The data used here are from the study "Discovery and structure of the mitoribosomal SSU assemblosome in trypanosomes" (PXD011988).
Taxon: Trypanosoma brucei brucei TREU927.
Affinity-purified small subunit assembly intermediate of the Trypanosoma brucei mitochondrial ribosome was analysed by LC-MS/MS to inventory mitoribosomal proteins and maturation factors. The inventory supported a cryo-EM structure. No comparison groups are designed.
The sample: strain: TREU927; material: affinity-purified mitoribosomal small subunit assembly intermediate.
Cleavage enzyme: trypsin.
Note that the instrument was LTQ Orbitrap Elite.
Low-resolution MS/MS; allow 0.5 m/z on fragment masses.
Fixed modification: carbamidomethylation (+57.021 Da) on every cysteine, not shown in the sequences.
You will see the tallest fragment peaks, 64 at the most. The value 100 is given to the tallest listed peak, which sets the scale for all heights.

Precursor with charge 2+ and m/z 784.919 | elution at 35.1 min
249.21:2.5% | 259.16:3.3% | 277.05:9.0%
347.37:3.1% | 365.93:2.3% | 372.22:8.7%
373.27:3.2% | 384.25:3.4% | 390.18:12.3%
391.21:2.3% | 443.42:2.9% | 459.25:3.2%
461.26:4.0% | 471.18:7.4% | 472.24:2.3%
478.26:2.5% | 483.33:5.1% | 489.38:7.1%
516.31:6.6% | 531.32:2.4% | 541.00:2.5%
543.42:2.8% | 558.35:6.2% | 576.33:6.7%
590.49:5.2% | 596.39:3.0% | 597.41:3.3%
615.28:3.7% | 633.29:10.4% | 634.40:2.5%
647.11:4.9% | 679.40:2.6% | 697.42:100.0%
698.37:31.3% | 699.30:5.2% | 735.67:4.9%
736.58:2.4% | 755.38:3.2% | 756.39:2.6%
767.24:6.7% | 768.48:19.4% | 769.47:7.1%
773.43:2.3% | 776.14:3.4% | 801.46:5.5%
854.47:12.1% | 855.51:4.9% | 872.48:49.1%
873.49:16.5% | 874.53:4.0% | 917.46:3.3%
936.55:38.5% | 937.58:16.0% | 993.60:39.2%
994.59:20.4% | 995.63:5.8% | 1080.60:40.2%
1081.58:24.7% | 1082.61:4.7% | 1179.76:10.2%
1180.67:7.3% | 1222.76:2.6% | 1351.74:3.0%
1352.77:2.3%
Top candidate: EFIVSGPAAPGPVEAK, 99%
Formula: C72H113N17O22 | Calculated mass: 1567.8246 Da | Matched intensity: 85% | Protein match: RNA editing 3' exouridylylase MP99 (Tb10.70.3850, Q38BP2) | Order taken from the database: E1-F2, P7-A8, P10-G11, P12-V13, A15-K16
Explained peaks: 249.21 (a2), 259.16 (b2-18), 277.05 (b2), 372.22 (b3-18), 390.18 (b3), 391.21 (b3 iso1), 461.26 (a4), 489.38 (b4), 541.00 (y12^2+), 543.42 (y5), 558.35 (b5-18), 576.33 (b5), 590.49 (y13^2+), 615.28 (b6-18), 633.29 (b6), 634.40 (b6 iso1), 679.40 (y7-18), 697.42 (y7), 698.37 (y7 iso1), 768.48 (y8), 769.47 (y8 iso1), 773.43 (a8), 776.14 (p-18^2+), 801.46 (b8), 854.47 (b9-18), 855.51 (b9-18 iso1), 872.48 (b9), 873.49 (b9 iso1), 936.55 (y10), 937.58 (y10 iso1), 993.60 (y11), 994.59 (y11 iso1), 1080.60 (y12), 1081.58 (y12 iso1), 1179.76 (y13), 1180.67 (y13 iso1), 1222.76 (b13), 1351.74 (b14), 1352.77 (b14 iso1)